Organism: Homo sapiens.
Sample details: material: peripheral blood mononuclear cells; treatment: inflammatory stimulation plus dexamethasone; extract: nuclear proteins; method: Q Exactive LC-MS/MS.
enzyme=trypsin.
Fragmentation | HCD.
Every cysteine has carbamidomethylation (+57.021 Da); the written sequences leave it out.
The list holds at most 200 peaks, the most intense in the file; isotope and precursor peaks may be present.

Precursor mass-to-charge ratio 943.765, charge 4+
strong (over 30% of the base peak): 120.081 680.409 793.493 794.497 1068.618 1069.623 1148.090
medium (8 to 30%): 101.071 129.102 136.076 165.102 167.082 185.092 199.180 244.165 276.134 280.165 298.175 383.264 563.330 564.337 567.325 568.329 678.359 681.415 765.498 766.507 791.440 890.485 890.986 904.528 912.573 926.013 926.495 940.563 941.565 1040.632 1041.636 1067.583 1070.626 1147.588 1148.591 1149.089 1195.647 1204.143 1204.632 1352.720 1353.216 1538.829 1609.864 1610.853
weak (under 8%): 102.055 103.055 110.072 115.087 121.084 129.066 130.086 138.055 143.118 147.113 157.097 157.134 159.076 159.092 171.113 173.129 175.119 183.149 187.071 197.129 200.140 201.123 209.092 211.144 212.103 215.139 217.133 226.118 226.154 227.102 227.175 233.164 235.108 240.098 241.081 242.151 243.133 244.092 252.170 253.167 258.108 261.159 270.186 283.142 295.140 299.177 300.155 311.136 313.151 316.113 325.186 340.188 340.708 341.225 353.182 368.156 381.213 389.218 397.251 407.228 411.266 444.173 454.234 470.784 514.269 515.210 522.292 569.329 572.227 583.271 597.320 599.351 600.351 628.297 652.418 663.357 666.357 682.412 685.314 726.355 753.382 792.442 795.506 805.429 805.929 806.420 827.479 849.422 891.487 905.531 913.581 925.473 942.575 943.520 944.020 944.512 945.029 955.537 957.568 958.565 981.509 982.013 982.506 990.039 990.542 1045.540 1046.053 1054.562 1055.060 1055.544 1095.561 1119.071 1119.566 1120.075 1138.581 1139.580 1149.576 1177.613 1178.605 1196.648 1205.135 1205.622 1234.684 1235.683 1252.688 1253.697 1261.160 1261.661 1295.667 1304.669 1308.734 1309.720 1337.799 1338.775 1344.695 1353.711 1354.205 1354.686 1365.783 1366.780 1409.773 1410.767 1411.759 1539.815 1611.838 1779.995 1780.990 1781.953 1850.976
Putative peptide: IRAPEIIFQPSLIGEEQAGIAETLQYILDRYPK
How sure: 0.99
PTMs: none
Molecular formula: C173H275N43O51
Bonds covered: 27 of 32
Protein's organism: Homo sapiens
Precursor neutral mass: 3771.031 Da
Identified fragments: {"120.081": "F immonium", "793.493": "b7", "1068.618": "b9", "680.409": "b6", "794.497": "b7 M+1", "1148.090": "y20^2 M+1", "1069.623": "b9 M+1", "276.134": "internal FQ", "567.325": "b5", "940.563": "b8", "563.330": "y4", "1147.588": "y20^2", "1148.591": "y20^2 M+2", "681.415": "b6 M+1", "765.498": "a7", "280.165": "internal PSL-H2O", "1040.632": "a9", "298.175": "internal PSL", "167.082": "internal PS-H2O", "941.565": "b8 M+1", "1353.216": "y24^2 M+1", "1067.583": "y8", "185.092": "internal PS", "791.440": "y6", "1609.864": "y13", "129.102": "y1-H2O", "101.071": "Q immonium", "1195.647": "y9", "244.165": "y2", "912.573": "a8", "890.485": "y15^2", "136.076": "Y immonium", "904.528": "y7", "1041.636": "a9 M+1", "890.986": "y15^2 M+1", "766.507": "a7 M+1", "1149.089": "y20^2 M+3", "678.359": "y5", "926.013": "y16^2", "1538.829": "y12", "199.180": "internal II-CO", "1070.626": "b9 M+2", "1204.143": "y21^2", "564.337": "y4 M+1", "568.329": "b5 M+1", "1352.720": "y24^2", "1409.773": "y11", "121.084": "F immonium M+1", "187.071": "internal GE", "1353.711": "y24^2 M+2", "1054.562": "y18^2", "147.113": "y1", "201.123": "internal SL", "795.506": "b7 M+2", "1196.648": "y9 M+1", "792.442": "y6 M+1", "805.429": "y13^2", "258.108": "internal EQ", "240.098": "internal EQ-H2O", "242.151": "internal LQ", "1410.767": "y11 M+1", "233.164": "internal IF-CO", "157.097": "internal PS-CO", "1055.060": "y18^2 M+1", "990.542": "y17^2 M+1", "905.531": "y7 M+1", "1308.734": "y10", "261.159": "internal IF", "913.581": "a8 M+1", "990.039": "y17^2", "397.251": "b7^2", "652.418": "a6", "891.487": "y15^2 M+2", "171.113": "internal IG", "1366.780": "b12 M+1", "253.167": "b2-NH3", "215.139": "internal TL", "1365.783": "b12", "470.784": "b8^2", "316.113": "internal GEE", "130.086": "y1-NH3", "1337.799": "a12", "173.129": "internal SL-CO", "942.575": "b8 M+2", "129.066": "internal AG", "227.102": "internal PE", "227.175": "internal II", "1235.683": "b11-NH3", "981.509": "y17-NH3^2", "407.228": "y3", "1119.071": "y19^2", "197.129": "internal TL-H2O", "1354.205": "y24^2 M+3", "102.055": "E immonium", "982.013": "y17-NH3^2 M+1", "1234.684": "b11-H2O", "243.133": "internal EI", "1119.566": "y19^2 M+1", "226.118": "internal QP", "340.708": "b6^2", "143.118": "internal IG-CO", "805.929": "y13^2 M+1", "1411.759": "y11 M+2", "226.154": "y2-H2O", "1120.075": "y19^2 M+2", "299.177": "internal PSL M+1", "389.218": "y3-H2O", "444.173": "internal GEEQ", "340.188": "internal PEI", "1252.688": "b11", "1045.540": "y18-H2O^2", "1850.976": "y16", "300.155": "internal IGE", "295.140": "internal QPS-H2O", "209.092": "internal PE-H2O", "597.320": "internal PSLIGE", "1295.667": "y23-NH3^2", "313.151": "internal QPS", "682.412": "b6 M+2", "1253.697": "b11 M+1", "341.225": "b3", "569.329": "b5 M+2", "1138.581": "y20-H2O^2", "159.076": "internal GE-CO"}